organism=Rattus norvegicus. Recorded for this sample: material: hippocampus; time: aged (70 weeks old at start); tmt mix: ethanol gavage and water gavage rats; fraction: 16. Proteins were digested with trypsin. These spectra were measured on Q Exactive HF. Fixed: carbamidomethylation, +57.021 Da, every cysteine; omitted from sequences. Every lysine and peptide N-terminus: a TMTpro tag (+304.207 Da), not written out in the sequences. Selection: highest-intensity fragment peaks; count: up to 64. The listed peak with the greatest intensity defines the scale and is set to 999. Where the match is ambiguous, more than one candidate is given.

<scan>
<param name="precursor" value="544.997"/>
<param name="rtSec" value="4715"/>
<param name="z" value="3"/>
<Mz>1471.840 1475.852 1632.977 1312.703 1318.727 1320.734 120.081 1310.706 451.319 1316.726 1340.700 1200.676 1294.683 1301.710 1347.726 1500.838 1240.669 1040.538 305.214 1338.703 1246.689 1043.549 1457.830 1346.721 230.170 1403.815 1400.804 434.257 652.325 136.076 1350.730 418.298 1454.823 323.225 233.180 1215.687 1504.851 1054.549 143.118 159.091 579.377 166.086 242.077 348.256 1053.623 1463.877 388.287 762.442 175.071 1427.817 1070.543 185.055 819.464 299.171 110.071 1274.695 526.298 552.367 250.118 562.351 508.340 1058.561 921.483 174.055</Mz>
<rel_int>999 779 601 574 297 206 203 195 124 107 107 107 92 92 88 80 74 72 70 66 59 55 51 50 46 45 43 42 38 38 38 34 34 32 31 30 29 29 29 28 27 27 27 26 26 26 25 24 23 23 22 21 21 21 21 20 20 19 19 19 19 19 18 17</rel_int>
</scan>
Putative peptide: not identified
Observed mass: 1631.969 Da